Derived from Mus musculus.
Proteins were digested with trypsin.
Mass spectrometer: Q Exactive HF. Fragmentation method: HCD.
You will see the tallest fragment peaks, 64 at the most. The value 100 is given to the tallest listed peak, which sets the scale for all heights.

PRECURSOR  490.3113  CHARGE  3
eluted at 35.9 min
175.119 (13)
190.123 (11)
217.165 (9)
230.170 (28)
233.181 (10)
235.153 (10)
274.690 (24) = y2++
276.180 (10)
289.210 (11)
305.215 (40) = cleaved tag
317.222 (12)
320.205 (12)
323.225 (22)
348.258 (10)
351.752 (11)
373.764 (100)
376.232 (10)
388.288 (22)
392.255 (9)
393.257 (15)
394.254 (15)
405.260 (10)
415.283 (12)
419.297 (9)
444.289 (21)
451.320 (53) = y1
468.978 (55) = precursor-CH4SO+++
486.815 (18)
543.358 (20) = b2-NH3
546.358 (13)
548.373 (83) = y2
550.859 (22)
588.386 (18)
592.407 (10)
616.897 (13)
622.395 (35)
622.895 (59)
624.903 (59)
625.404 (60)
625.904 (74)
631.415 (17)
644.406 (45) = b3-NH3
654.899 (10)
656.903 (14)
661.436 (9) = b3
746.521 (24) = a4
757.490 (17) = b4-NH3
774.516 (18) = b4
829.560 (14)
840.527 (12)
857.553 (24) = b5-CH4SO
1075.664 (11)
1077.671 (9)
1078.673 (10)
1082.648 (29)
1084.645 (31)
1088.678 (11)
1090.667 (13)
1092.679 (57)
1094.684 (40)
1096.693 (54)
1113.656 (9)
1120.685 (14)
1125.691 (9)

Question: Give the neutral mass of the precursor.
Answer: The neutral mass is 1467.912 Da, from (m/z − 1.00728) × 3.

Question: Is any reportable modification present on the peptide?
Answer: Yes, it is modified: a TMTpro tag on the N-terminus, oxidation on M5 and a TMTpro tag on K7.

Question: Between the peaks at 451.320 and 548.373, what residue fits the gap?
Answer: The distance between the peaks is 97.053, which fits the residue mass of proline (P), 97.053.

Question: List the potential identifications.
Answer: [TMTpro]-RVTIM[Oxidation]PK[TMTpro] (confidence 0.98)